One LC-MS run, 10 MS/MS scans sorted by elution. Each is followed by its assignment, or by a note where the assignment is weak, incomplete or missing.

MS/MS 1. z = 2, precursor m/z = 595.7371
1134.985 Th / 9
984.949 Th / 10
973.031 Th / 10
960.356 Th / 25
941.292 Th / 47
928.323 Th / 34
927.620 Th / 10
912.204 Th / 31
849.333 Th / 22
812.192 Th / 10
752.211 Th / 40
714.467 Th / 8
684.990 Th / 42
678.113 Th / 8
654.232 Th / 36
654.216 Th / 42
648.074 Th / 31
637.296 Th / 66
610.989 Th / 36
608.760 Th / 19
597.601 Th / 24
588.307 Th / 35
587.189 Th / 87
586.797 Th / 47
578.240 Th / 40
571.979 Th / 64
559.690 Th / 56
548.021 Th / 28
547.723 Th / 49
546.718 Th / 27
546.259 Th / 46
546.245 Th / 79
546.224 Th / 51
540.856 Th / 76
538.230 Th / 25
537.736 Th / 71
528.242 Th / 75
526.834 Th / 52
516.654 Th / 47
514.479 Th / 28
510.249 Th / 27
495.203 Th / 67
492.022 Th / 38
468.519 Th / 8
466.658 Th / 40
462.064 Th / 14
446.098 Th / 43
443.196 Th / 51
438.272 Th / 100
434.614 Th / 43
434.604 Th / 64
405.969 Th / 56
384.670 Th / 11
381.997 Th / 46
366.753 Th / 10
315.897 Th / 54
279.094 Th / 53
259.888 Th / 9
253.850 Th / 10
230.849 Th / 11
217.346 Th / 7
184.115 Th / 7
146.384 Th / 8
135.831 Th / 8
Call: VYSS[+79.9663]HSM[+15.9949]GAR, very weak; or VYS[+79.9663]SHSM[+15.9949]GAR, very weak; or VY[+79.9663]SSHSM[+15.9949]GAR, very weak; or VYSSHS[+79.9663]M[+15.9949]GAR, very weak
Same sequence; the site is what is uncertain.
Identified fragments (first sequence):
y8: 928.323
b5: 654.232

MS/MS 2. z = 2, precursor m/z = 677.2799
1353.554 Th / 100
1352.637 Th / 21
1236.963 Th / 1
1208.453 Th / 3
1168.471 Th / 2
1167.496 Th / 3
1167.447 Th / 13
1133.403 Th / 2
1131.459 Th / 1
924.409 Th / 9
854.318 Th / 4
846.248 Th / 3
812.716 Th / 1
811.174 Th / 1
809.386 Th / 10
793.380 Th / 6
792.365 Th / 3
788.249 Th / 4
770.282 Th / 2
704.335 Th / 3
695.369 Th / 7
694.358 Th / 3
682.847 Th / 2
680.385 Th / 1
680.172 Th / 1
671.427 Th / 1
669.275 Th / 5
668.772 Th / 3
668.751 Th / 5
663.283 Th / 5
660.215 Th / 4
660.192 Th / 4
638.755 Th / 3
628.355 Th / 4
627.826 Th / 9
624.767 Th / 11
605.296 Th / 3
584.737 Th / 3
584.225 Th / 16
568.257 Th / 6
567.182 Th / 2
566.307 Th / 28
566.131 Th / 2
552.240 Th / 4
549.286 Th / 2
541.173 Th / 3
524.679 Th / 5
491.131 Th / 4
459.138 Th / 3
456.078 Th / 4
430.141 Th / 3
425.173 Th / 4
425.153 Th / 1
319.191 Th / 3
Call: SVY[+79.9663]DDQPNAHK, very strong
Calculated monoisotopic mass: 1352.5398 Da
Taxon: Homo sapiens
Order taken from the database: S1-V2, P7-K11
Identified fragments:
y5: 566.307
y6: 694.358
y7: 809.386
y8: 924.409
y9: 1167.447
y9++: 584.225
b3: 430.141
b5: 660.192
b6: 788.249
y5-NH3: 549.286
y7-NH3: 792.365
y10-H2O++: 624.767
precursor-NH3++: 668.772
precursor: 1353.554
precursor-NH3++ iso1: 669.275

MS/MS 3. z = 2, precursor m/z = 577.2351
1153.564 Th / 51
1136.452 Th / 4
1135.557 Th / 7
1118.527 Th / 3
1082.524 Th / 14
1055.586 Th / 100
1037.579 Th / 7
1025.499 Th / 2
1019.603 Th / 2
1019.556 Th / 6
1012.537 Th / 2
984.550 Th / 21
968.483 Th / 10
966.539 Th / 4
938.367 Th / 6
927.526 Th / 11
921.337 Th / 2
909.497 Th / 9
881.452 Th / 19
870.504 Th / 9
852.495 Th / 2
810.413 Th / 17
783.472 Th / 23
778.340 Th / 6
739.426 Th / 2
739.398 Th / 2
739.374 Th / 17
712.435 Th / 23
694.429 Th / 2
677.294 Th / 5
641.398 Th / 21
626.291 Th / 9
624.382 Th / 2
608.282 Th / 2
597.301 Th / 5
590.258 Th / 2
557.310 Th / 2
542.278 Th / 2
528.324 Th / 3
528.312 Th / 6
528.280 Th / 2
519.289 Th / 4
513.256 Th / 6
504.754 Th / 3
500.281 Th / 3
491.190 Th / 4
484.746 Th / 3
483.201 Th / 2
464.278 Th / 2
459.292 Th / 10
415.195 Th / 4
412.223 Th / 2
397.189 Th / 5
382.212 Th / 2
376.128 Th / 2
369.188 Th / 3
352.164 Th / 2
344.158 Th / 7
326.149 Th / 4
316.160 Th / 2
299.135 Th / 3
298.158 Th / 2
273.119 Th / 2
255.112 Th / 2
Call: NTC[+57.0215]TSVY[+79.9663]TK, strong
Calculated monoisotopic mass: 1152.4522 Da
Taxon: Homo sapiens
Order taken from the database: N1-T2, Y7-K9
Identified fragments:
y3: 491.190
y4: 590.258
y5: 677.294
y6: 778.340
y7: 938.367
b3: 376.128
y7-NH3: 921.337

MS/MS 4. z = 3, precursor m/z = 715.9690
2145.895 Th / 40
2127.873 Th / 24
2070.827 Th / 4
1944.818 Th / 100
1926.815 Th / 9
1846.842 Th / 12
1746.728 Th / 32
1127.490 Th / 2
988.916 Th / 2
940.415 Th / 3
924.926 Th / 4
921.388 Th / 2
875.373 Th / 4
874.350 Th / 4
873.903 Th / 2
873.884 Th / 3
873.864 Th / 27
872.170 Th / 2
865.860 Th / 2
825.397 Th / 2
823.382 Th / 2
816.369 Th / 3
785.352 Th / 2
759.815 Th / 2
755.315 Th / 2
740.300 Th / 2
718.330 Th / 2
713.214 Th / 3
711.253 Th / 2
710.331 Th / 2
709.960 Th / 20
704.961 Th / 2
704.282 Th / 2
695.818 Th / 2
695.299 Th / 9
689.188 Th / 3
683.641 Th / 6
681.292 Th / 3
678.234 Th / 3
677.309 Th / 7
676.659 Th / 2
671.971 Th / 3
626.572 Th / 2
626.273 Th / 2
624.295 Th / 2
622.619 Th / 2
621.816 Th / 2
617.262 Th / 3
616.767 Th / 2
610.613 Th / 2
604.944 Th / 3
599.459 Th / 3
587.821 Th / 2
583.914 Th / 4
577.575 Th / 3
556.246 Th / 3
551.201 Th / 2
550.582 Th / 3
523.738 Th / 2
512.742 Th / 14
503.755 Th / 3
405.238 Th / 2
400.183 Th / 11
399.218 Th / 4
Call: SNPTPMEPTS[+79.9663]PGEHQQNSK, moderate; or SNPTPMEPT[+79.9663]SPGEHQQNSK, very weak
Same sequence; the site is what is uncertain.
Taxon: Homo sapiens
Identified fragments (first sequence):
y9++: 512.742
y12++: 695.299
y13++: 759.815
y15: 1746.728
y15++: 873.864
y17: 1944.818
b4: 400.183
y17-H3PO4: 1846.842
y17-H2O: 1926.815
b7-NH3: 740.300
precursor-H2O+++: 709.960
precursor: 2145.895
int PTPME: 556.246

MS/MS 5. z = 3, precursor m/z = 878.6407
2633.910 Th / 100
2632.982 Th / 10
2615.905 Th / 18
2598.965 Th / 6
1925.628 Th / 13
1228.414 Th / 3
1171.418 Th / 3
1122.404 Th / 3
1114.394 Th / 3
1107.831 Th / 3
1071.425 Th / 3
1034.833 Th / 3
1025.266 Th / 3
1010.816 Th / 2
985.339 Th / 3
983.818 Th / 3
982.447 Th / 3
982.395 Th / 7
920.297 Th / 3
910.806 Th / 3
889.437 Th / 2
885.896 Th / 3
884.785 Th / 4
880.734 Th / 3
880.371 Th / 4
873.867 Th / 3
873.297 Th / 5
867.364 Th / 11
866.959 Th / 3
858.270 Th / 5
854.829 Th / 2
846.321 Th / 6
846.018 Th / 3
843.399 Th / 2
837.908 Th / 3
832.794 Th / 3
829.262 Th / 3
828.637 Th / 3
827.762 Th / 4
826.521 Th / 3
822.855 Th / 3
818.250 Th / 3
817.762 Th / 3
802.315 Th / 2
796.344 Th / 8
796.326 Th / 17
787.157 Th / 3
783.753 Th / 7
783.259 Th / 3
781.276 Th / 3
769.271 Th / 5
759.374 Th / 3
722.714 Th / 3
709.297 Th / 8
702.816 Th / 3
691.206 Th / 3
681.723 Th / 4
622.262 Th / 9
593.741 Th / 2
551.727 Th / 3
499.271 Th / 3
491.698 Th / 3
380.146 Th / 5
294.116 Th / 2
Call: YESY[+79.9663]GMHSDDDANSDASSAC[+57.0215]SER, weak; or YESYGMHS[+79.9663]DDDANSDASSAC[+57.0215]SER, very weak; or YESYGMHSDDDANS[+79.9663]DASSAC[+57.0215]SER, very weak
Same sequence; the site is what is uncertain.
Taxon: Homo sapiens
Identified fragments (first sequence):
y5: 622.262
y6: 709.297
y7: 796.326
y8: 867.364
y9: 982.395
y9++: 491.698
y21++: 1171.418
y21+++: 781.276
b3: 380.146
b13++: 783.259
b17: 1925.628
b14-H2O++: 817.762
b14-NH3++: 818.250
b16-H2O++: 910.806
precursor: 2633.910

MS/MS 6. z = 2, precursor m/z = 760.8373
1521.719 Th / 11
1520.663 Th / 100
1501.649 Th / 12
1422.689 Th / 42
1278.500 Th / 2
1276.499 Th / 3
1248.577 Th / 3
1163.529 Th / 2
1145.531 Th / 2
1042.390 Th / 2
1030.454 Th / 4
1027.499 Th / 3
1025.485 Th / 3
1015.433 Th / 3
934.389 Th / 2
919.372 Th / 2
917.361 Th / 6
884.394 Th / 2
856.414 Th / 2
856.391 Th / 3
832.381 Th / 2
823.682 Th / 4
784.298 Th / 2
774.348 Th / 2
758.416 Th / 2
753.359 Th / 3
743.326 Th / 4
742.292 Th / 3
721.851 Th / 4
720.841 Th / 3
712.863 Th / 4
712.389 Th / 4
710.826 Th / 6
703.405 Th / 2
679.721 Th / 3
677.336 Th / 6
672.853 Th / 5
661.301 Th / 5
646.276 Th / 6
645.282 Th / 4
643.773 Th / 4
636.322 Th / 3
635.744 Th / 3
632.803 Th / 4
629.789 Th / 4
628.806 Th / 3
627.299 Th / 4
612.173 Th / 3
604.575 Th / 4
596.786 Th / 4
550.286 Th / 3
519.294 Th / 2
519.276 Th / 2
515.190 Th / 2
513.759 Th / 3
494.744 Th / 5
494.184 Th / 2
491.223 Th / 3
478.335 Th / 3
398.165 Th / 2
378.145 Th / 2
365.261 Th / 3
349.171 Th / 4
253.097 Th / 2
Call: S[+79.9663]PIIIHDDNSSDK, strong
Calculated monoisotopic mass: 1519.6556 Da
Taxon: Homo sapiens
Order taken from the database: H6-D7, D8-S10, S11-K13
Identified fragments:
y3: 349.171
y8: 917.361
y9: 1030.454
y11++: 628.806
y12++: 677.336
b3: 378.145
b4: 491.223
b7: 856.391
b7-H3PO4: 758.416
precursor: 1520.663

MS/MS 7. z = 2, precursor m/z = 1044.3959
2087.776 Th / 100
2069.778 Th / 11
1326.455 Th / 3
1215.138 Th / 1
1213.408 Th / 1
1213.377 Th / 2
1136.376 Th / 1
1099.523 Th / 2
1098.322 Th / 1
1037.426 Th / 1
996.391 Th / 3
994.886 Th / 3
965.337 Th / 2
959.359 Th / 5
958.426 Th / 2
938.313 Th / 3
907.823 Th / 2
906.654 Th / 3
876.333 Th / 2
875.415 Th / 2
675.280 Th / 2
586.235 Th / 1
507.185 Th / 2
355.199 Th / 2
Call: TASSC[+57.0215]PASLTC[+57.0215]DC[+57.0215]Y[+79.9663]ATDK, very weak; or TASSC[+57.0215]PASLTC[+57.0215]DC[+57.0215]YAT[+79.9663]DK, very weak; or TASSC[+57.0215]PASLT[+79.9663]C[+57.0215]DC[+57.0215]YATDK, very weak
Same sequence; the site is what is uncertain.
Identified fragments (first sequence):
y9: 1213.377
y10: 1326.455
b5: 507.185
b7: 675.280
b6-H2O: 586.235
b10-H2O: 958.426
precursor: 2087.776

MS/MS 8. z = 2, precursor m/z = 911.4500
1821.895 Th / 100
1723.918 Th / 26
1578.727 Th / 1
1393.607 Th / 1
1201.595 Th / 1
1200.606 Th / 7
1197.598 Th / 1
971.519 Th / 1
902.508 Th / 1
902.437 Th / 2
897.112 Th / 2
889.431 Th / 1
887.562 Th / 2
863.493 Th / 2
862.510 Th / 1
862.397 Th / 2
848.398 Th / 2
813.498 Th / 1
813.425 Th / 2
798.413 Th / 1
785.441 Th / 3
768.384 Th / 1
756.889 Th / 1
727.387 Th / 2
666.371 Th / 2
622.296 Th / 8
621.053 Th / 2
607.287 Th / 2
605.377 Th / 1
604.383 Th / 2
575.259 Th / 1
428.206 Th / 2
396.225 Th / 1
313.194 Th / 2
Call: KT[+79.9663]PSKPPAQLSPS[+79.9663]VPK, weak; or KT[+79.9663]PSKPPAQLS[+79.9663]PSVPK, very weak
Same sequence; the site is what is uncertain.
Taxon: Homo sapiens
Identified fragments (first sequence):
y5: 607.287
y11: 1200.606
y14++: 756.889
b5: 622.296
b14: 1578.727
y15-H3PO4++: 798.413
b4-H3PO4: 396.225
b11-H2O: 1197.598
precursor-H2O++: 902.437
precursor: 1821.895

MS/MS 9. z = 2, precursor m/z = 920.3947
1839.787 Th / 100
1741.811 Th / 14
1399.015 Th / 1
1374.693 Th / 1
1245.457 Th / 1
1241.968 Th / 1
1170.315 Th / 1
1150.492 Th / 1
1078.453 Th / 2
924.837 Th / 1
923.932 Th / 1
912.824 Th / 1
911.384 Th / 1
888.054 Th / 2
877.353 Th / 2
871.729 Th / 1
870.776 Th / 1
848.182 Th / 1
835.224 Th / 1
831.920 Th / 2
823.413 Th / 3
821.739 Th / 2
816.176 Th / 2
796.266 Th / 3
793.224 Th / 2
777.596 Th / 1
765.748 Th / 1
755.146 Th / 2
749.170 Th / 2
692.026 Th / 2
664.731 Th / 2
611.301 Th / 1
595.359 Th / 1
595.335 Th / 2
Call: SLS[+79.9663]PLGGRDDS[+79.9663]PVSHR, weak; or S[+79.9663]LSPLGGRDDS[+79.9663]PVSHR, very weak
Same sequence; the site is what is uncertain.
Taxon: Homo sapiens
Identified fragments (first sequence):
y5: 595.335
y7: 877.353
b10: 1078.453
b11: 1245.457
y13-H3PO4: 1374.693
precursor-H2O++: 911.384
precursor: 1839.787

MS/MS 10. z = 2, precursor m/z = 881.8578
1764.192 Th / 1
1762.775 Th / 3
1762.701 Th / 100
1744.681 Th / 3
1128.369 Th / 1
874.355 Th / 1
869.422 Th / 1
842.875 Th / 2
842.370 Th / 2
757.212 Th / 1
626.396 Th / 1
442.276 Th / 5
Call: [-17.0265]-QWY[+79.9663]ESHY[+79.9663]ALPLGR, moderate; or [-17.0265]-QWYES[+79.9663]HY[+79.9663]ALPLGR, very weak
Same sequence; the site is what is uncertain.
Taxon: Homo sapiens
Identified fragments (first sequence):
y4: 442.276
y6: 626.396
y7: 869.422
b5: 757.212
precursor: 1762.701

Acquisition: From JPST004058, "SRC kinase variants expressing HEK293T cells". This sample is of Homo sapiens origin. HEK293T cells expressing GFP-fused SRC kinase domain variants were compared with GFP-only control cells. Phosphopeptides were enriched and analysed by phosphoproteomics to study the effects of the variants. The proteins had been digested by trypsin.